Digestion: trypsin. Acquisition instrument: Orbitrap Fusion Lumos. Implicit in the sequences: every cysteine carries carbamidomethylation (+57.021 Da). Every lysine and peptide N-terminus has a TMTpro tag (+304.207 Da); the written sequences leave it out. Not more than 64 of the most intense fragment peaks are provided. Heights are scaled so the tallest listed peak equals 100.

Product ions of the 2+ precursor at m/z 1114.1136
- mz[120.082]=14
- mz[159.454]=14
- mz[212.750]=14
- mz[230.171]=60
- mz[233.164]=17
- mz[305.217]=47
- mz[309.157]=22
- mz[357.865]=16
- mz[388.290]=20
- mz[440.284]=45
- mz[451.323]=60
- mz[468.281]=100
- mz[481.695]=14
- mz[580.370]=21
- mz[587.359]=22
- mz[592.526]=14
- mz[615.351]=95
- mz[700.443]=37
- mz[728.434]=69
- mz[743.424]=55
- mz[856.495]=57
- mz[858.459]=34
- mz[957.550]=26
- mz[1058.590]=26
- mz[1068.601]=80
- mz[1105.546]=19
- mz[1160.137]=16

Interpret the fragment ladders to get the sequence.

A neutral mass of 2226.213 Da follows from the precursor at m/z 1114.1136 with charge 2+.

y series (read from the C-terminus; start 19.018, water plus a proton):
y1 451.323: +432.305 = K(+304.21)
y2 580.370: +129.047 = E
y3 743.424: +163.054 = Y
y4 858.459: +115.035 = D
y6 1068.601: +210.142 = a gap that may be L/I + P (this step gives no order)
Subtract the last y ion from the whole peptide (MH+): 1158.62 = an unassigned stretch

b-ion series, N-terminus onward, starting at 1.007 (a proton):
b1 468.281: +467.274 = Y with the terminal +304.21
b2 615.351: +147.070 = F
b3 728.434: +113.083 = L/I
b4 856.495: +128.061 = Q
b5 957.550: +101.055 = T
b6 1058.590: +101.040 = T

The complement of y 1068.601 lies 101.04 from b 1058.590: T

Putting the steps together: YFLQTTT[gap 210.142]DYEK. This is not a full sequence. Each L may be isoleucine.

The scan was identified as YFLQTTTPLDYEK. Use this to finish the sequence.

- PL: calculated 210.137, observed 210.142
Peptide mass: 2226.207 Da (calculated).

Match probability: 99%
Annotation:
* 120.08 = Imm-F
* 305.22 = tag ion
* 440.28 = a1
* 451.32 = y1
* 468.28 = b1
* 580.37 = y2
* 587.36 = a2
* 615.35 = b2
* 700.44 = a3
* 728.43 = b3
* 743.42 = y3
* 856.50 = b4
* 858.46 = y4
* 957.55 = b5
* 1058.59 = b6
* 1068.60 = y6